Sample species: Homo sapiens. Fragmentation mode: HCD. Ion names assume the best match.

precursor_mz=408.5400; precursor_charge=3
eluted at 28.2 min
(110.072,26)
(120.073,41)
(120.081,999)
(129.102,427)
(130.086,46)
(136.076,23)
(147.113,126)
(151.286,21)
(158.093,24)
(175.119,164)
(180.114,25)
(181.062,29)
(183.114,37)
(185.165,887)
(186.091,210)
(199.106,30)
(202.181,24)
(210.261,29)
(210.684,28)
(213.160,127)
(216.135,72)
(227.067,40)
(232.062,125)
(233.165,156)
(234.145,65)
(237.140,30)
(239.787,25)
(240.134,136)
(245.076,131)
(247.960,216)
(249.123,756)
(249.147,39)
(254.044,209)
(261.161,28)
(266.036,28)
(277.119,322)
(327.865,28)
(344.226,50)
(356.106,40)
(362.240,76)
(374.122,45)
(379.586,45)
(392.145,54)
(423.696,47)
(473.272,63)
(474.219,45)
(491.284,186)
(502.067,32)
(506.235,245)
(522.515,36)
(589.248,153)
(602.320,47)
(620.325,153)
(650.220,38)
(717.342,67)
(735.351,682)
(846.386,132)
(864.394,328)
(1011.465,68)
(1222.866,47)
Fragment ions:
147.113: y1
234.145: y2
362.240: y3
491.284: y4
620.325: y5
735.351: y6
864.394: y7
1011.465: y8
506.235: y8++
213.160: b2
129.102: y1-H2O
130.086: y1-NH3
216.135: y2-H2O
344.226: y3-H2O
473.272: y4-H2O
237.140: y4-H2O++
602.320: y5-H2O
717.342: y6-H2O
846.386: y7-H2O
423.696: y7-H2O++
185.165: a2
227.067: ED-H2O internal
233.165: IF-CO internal
245.076: ED internal
249.123: FE-CO internal
261.161: IF internal
277.119: FE internal
356.106: EDE-H2O internal
374.122: EDE internal
392.145: FED internal
474.219: EEKS internal
120.081: imm F
Leading candidate: VIFEDEEKSK - 0.90
Mods: none; Molecular formula: C54H86N12O20; Calculated mass: 1222.6081 Da; Precursor mass error: -8.1 ppm; Backbone bonds with an ion: 8 of 9; Organism: Homo sapiens